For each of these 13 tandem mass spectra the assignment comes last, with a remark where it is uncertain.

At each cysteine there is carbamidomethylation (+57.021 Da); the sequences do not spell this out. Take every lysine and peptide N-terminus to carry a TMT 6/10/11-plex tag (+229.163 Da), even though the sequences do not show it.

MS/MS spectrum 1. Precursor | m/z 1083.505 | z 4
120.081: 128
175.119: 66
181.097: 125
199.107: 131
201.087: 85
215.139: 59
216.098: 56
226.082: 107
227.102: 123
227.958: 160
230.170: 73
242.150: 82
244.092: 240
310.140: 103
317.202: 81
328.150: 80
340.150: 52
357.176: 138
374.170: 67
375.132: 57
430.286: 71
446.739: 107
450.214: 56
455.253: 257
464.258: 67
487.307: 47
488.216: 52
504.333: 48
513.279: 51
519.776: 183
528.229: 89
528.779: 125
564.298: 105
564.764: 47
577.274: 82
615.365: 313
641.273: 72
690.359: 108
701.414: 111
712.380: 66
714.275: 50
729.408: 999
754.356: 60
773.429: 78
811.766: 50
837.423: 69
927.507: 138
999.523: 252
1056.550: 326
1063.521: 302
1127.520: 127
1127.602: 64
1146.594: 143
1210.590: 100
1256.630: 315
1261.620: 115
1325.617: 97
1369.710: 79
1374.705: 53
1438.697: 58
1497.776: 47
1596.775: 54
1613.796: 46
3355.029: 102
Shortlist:
  SLGQNPTEAELQDMINEVDADGNGTIDFPEFLTM(+15.99)M(+15.99)AR | strong
Molecular formula: C180[13C]4H289N46[15N]O67S3
Monoisotopic mass: 4329.9919 Da
Explained intensity: 62%
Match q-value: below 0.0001
Precursor neutral mass: 4329.991 Da
Peaks accounted for:
  175.119 y(1)
  641.273 y(5)
  754.356 y(6)
  1127.520 y(9)
  317.202 b(1)
  430.286 b(2)
  487.307 b(3)
  615.365 b(4)
  729.408 b(5)
  927.507 b(7)
  1056.550 b(8)
  1256.630 b(10)
  1369.710 b(11)
  1497.776 b(12)
  577.274 y(5)-64
  690.359 y(6)-64
  837.423 y(7)-64
  1063.521 y(9)-64
  1210.590 y(10)-64
  1325.617 y(11)-64
  1438.697 y(12)-64
  1596.775 y(14)-64
  712.380 b(5)-17
  701.414 a(5)
  244.092 internal ADG
  310.140 internal PTE-18
  328.150 internal PTE
  357.176 internal LQD
  374.170 internal FPE
  375.132 internal QDM
  488.216 internal LQDM
  528.229 internal PTEAE
  120.081 F immonium
  230.170 tag ion

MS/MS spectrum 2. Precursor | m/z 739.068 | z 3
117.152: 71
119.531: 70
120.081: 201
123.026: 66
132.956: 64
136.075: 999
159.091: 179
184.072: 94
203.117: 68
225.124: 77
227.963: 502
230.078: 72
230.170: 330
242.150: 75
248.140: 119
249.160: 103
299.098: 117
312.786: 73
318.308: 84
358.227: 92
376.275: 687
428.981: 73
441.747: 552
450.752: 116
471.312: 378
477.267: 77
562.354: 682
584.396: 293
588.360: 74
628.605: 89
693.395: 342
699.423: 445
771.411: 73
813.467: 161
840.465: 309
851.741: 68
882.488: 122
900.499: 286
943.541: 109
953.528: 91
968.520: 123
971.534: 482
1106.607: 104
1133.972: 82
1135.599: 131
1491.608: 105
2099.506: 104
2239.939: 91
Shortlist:
  GALLDNSAYLQFMWK | very strong
Molecular formula: C98[13C]8H161N21[15N]2O26S
Monoisotopic mass: 2214.1913 Da
Explained intensity: 67%
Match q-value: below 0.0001
Precursor neutral mass: 2214.182 Da
Peaks accounted for:
  376.275 y(1)
  562.354 y(2)
  693.395 y(3)
  840.465 y(4)
  968.520 y(5)
  358.227 b(2)
  471.312 b(3)
  584.396 b(4)
  699.423 b(5)
  813.467 b(6)
  900.499 b(7)
  971.534 b(8)
  882.488 b(7)-18
  953.528 b(8)-18
  943.541 a(8)
  230.078 internal DN
  242.150 internal LQ
  120.081 F immonium
  136.075 Y immonium
  159.091 W immonium
  230.170 tag ion

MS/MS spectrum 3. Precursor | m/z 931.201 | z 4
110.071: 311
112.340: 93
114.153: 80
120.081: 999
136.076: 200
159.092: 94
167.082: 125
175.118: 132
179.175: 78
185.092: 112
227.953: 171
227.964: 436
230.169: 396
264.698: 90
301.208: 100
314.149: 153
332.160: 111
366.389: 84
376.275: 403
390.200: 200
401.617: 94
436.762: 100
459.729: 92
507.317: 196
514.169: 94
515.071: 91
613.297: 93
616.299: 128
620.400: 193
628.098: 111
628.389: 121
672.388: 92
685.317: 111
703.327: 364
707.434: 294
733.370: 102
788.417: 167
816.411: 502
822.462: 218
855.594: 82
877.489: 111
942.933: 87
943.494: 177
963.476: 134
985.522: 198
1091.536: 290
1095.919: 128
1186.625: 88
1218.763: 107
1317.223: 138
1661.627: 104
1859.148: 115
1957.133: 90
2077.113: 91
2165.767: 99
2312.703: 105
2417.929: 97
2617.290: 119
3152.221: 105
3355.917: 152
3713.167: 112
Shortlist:
  CPESLFQPSFLGM(+15.99)EACGIHETTYNSIMK | strong
Molecular formula: C157[13C]8H255N37[15N]2O50S4
Monoisotopic mass: 3720.7702 Da
Explained intensity: 53%
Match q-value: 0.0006
Precursor neutral mass: 3720.775 Da
Peaks accounted for:
  376.275 y(1)
  507.317 y(2)
  620.400 y(3)
  707.434 y(4)
  1186.625 y(8)
  390.200 b(1)
  616.299 b(3)
  703.327 b(4)
  816.411 b(5)
  963.476 b(6)
  1091.536 b(7)
  685.317 b(4)-18
  788.417 a(5)
  167.082 internal PS-18
  185.092 internal PS
  314.149 internal PSF-18
  332.160 internal PSF
  110.071 H immonium
  120.081 F immonium
  136.076 Y immonium
  230.169 tag ion

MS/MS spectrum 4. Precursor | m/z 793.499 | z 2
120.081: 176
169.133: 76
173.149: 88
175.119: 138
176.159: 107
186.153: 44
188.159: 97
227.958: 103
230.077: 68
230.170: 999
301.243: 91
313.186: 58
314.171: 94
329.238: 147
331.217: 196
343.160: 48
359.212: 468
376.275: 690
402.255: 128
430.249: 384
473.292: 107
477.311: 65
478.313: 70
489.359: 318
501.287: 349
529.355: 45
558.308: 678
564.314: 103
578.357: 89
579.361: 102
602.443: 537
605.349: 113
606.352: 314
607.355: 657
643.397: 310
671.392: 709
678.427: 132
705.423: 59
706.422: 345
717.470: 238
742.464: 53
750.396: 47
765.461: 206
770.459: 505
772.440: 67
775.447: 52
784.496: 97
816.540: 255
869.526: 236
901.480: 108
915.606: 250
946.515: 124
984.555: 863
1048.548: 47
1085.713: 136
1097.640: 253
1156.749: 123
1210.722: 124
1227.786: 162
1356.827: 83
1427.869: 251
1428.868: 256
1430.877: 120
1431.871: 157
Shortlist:
  EAAGIVVDLIK | very strong
Molecular formula: C67[13C]8H130N14[15N]2O20
Monoisotopic mass: 1584.9856 Da
Explained intensity: 66%
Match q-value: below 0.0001
Precursor neutral mass: 1584.983 Da
Peaks accounted for:
  376.275 y(1)
  489.359 y(2)
  602.443 y(3)
  717.470 y(4)
  816.540 y(5)
  915.606 y(6)
  1085.713 y(8)
  1156.749 y(9)
  1227.786 y(10)
  359.212 b(1)
  430.249 b(2)
  501.287 b(3)
  558.308 b(4)
  671.392 b(5)
  770.459 b(6)
  869.526 b(7)
  984.555 b(8)
  1097.640 b(9)
  1210.722 b(10)
  331.217 a(1)
  402.255 a(2)
  473.292 a(3)
  643.397 a(5)
  742.464 a(6)
  784.496 prec-18^2+
  313.186 internal AAGI
  314.171 internal VVD
  230.170 tag ion

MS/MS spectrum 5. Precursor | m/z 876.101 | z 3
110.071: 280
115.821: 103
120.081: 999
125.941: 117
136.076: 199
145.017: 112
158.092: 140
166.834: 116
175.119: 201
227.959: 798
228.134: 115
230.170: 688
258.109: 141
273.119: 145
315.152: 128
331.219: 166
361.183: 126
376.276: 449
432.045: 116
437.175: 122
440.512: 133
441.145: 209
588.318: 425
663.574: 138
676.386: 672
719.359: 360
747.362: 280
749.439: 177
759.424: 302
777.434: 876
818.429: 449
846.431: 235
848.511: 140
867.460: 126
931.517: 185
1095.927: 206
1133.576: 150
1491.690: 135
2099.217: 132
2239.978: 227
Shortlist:
  SAAEMVLADDNFSSIVSAVEEGR | strong
Molecular formula: C108[13C]4H181N28[15N]O41S
Monoisotopic mass: 2625.2795 Da
Explained intensity: 39%
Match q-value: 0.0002
Precursor neutral mass: 2625.281 Da
Peaks accounted for:
  175.119 y(1)
  361.183 y(3)
  747.362 y(7)
  846.431 y(8)
  1133.576 y(11)
  588.318 b(4)
  719.359 b(5)
  818.429 b(6)
  931.517 b(7)
  158.092 y(1)-17
  120.081 F immonium
  230.170 tag ion

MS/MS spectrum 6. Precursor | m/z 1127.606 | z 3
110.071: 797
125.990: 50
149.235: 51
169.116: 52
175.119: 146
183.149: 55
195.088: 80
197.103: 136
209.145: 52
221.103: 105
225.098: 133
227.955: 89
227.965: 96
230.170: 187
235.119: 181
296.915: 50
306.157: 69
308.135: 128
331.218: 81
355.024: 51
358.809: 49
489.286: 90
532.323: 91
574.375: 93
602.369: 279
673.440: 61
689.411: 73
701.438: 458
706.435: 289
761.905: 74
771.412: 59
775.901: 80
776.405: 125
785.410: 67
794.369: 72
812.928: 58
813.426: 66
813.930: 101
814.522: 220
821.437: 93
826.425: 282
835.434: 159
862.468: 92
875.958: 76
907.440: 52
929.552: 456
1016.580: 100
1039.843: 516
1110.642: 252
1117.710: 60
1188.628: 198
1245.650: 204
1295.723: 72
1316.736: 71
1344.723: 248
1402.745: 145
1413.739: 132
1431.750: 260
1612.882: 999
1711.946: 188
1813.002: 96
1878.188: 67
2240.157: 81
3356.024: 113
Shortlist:
  TTGIVLDSGDGVSHTVPIYEGYALPHAILR | very strong
Molecular formula: C150[13C]4H243N38[15N]O46
Monoisotopic mass: 3379.7979 Da
Explained intensity: 74%
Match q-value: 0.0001
Precursor neutral mass: 3379.796 Da
Peaks accounted for:
  175.119 y(1)
  706.435 y(6)
  1110.642 y(10)
  1402.745 y(12)
  1612.882 y(14)
  1711.946 y(15)
  1813.002 y(16)
  331.218 b(1)
  489.286 b(3)
  602.369 b(4)
  701.438 b(5)
  814.522 b(6)
  929.552 b(7)
  1016.580 b(8)
  1188.628 b(10)
  1245.650 b(11)
  1344.723 b(12)
  1431.750 b(13)
  835.434 b(15)^2+
  689.411 y(6)-17
  1413.739 b(13)-18
  775.901 b(14)-18^2+
  826.425 b(15)-18^2+
  875.958 b(16)-18^2+
  574.375 a(4)
  673.440 a(5)
  197.103 internal SH-28
  225.098 internal SH
  235.119 internal PH
  306.157 internal PHA
  532.323 internal PHAIL
  110.071 H immonium
  230.170 tag ion
  776.405 b(14)-18^2+ iso1

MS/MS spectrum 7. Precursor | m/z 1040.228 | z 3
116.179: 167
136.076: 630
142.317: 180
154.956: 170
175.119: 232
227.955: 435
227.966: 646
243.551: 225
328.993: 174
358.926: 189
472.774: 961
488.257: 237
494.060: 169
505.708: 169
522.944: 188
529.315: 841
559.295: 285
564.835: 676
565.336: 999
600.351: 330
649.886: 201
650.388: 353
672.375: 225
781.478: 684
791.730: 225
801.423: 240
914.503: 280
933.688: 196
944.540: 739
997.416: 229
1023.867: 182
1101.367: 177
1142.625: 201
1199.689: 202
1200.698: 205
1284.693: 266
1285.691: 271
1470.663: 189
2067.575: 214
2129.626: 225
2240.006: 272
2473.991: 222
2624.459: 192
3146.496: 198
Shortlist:
  VGAGAPVYLAAVMEYLAAEVLELAGNAAR | strong
Molecular formula: C138[13C]4H229N34[15N]O41S
Monoisotopic mass: 3117.6735 Da
Explained intensity: 33%
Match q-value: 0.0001
Precursor neutral mass: 3117.662 Da
Peaks accounted for:
  175.119 y(1)
  488.257 y(5)
  559.295 y(6)
  672.375 y(7)
  801.423 y(8)
  914.503 y(9)
  1142.625 y(11)
  1284.693 y(13)
  781.478 b(7)
  944.540 b(8)
  1199.689 b(11)
  136.076 Y immonium
  1200.698 b(11) iso1
  1285.691 y(13) iso1

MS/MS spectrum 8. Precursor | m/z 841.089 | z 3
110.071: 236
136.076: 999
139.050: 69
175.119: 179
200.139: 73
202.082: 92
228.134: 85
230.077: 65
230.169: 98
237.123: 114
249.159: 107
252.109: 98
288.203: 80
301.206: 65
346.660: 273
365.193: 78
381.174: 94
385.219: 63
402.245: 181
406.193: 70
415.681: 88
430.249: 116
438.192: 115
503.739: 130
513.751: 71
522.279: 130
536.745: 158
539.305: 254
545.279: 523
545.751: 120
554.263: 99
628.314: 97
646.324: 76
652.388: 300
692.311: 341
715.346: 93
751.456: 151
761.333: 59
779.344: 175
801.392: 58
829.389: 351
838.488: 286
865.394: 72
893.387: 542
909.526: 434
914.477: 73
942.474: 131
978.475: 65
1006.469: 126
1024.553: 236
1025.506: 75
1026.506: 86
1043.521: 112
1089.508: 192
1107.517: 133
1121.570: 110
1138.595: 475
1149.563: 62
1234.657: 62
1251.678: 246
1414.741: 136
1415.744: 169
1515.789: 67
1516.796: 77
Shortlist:
  AEDM(+15.99)SNLTYLNDASVLHNLR | very strong
Molecular formula: C104[13C]4H174N29[15N]O37S
Monoisotopic mass: 2520.2481 Da
Explained intensity: 82%
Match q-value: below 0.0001
Precursor neutral mass: 2520.245 Da
Peaks accounted for:
  175.119 y(1)
  288.203 y(2)
  402.245 y(3)
  539.305 y(4)
  652.388 y(5)
  751.456 y(6)
  838.488 y(7)
  909.526 y(8)
  1024.553 y(9)
  1138.595 y(10)
  1251.678 y(11)
  1414.741 y(12)
  1515.789 y(13)
  301.206 b(1)
  430.249 b(2)
  545.279 b(3)
  692.311 b(4)
  779.344 b(5)
  893.387 b(6)
  1006.469 b(7)
  1107.517 b(8)
  385.219 y(3)-17
  522.279 y(4)-17
  1121.570 y(10)-17
  1234.657 y(11)-17
  628.314 b(4)-64
  715.346 b(5)-64
  761.333 b(5)-18
  829.389 b(6)-64
  942.474 b(7)-64
  1043.521 b(8)-64
  1089.508 b(8)-18
  865.394 a(6)
  978.475 a(7)
  200.139 internal NL-28
  202.082 internal SN
  228.134 internal NL
  230.077 internal ND
  252.109 internal HN
  365.193 internal LHN
  110.071 H immonium
  136.076 Y immonium
  230.169 tag ion
  1415.744 y(12) iso1
  1516.796 y(13) iso1

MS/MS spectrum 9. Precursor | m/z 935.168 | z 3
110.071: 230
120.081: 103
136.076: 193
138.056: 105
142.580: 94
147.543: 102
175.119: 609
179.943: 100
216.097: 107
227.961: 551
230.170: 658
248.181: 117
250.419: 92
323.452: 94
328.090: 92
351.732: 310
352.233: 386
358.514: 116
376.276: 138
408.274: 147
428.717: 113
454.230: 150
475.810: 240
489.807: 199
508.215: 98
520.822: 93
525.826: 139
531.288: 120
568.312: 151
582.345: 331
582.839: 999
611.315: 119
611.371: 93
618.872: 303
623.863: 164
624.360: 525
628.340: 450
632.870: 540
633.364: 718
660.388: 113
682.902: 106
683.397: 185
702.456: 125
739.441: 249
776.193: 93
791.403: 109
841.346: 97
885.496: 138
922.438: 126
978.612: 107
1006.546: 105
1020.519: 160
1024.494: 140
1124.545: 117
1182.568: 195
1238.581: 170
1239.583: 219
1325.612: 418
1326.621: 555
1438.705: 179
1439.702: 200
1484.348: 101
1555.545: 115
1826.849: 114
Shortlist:
  KDLYANSVLSGGTTM(+15.99)YPGIADR | moderate
Precursor neutral mass: 2802.482 Da
Peaks accounted for:
  175.119 y(1)
  531.288 y(5)
  628.340 y(6)
  791.403 y(7)
  702.456 b(2)
  351.732 b(2)^2+
  408.274 b(3)^2+
  978.612 b(4)
  489.807 b(4)^2+
  582.345 b(6)^2+
  611.315 y(6)-17
  136.076 Y immonium
  230.170 tag ion

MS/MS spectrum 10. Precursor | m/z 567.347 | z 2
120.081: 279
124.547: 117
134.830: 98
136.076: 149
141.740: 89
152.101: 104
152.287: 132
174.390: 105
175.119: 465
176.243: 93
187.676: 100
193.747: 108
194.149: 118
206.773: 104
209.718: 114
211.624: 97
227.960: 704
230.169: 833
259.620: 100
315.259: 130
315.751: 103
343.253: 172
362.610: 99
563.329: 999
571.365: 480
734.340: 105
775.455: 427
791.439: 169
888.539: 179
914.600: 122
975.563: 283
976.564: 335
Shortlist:
  ILDFGLAR | moderate
  IIDFGLAR | very weak
I/L variants: identical fragment masses.
Precursor neutral mass: 1132.679 Da
Peaks accounted for for the leading candidate:
  175.119 y(1)
  563.329 y(5)
  791.439 y(7)
  343.253 b(1)
  571.365 b(3)
  775.455 b(5)
  888.539 b(6)
  315.259 a(1)
  120.081 F immonium
  230.169 tag ion

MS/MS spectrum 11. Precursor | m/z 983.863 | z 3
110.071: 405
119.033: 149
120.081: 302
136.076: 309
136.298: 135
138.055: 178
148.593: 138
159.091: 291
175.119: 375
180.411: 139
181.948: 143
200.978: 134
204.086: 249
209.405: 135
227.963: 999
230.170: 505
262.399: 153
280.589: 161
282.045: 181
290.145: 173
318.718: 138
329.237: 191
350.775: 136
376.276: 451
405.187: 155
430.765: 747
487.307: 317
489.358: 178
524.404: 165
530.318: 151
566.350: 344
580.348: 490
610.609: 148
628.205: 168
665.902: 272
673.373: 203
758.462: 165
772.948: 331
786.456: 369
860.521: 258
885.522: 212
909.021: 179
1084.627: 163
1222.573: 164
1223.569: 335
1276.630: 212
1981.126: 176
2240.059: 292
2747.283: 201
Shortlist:
  KGTDLWLGVDALGLNIYEQDDR | strong
Molecular formula: C126[13C]8H211N31[15N]2O41
Monoisotopic mass: 2948.5649 Da
Explained intensity: 29%
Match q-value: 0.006
Precursor neutral mass: 2948.567 Da
Peaks accounted for:
  175.119 y(1)
  290.145 y(2)
  1222.573 y(10)
  860.521 b(4)
  430.765 b(4)^2+
  487.307 b(5)^2+
  580.348 b(6)^2+
  136.076 Y immonium
  159.091 W immonium
  230.170 tag ion

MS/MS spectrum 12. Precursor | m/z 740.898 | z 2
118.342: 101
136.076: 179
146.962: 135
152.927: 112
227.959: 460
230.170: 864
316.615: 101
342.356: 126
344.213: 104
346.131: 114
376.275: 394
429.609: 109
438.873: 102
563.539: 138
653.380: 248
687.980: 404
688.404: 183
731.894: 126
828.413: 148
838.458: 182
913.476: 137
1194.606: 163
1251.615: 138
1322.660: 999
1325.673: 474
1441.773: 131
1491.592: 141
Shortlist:
  GGGGGGAGGAGGYK | strong
Molecular formula: C57[13C]8H103N17[15N]2O20
Monoisotopic mass: 1479.7836 Da
Explained intensity: 37%
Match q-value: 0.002
Precursor neutral mass: 1479.781 Da
Peaks accounted for:
  376.275 y(1)
  653.380 y(4)
  838.458 y(7)
  1194.606 y(13)
  344.213 b(2)
  828.413 b(10)
  731.894 prec-18^2+
  136.076 Y immonium
  230.170 tag ion

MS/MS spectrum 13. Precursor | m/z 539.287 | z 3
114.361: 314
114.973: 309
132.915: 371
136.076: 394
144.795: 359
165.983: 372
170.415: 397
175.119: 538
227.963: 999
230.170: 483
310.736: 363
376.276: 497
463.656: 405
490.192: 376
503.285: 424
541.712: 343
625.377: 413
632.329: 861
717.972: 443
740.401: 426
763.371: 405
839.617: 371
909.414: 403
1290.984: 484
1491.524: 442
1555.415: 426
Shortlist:
  ICEMLDLSHIR | strong
Molecular formula: C66[13C]4H119N18[15N]O20S2
Monoisotopic mass: 1614.8425 Da
Explained intensity: 31%
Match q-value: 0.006
Precursor neutral mass: 1614.839 Da
Peaks accounted for:
  175.119 y(1)
  625.377 y(5)
  740.401 y(6)
  503.285 b(2)
  632.329 b(3)
  763.371 b(4)
  230.170 tag ion

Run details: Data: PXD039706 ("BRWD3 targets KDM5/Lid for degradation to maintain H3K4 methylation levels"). Derived from Drosophila melanogaster. The sample: material: embryos; time: 18-24 h after egg laying; extract: anti-HA immunoprecipitation; mixed conditions: BRWD3-HA IP and Oregon-R control IP, 3 replicates each. Enzymatic digestion was performed using trypsin. Spectra from Orbitrap Fusion, fragmentation method HCD.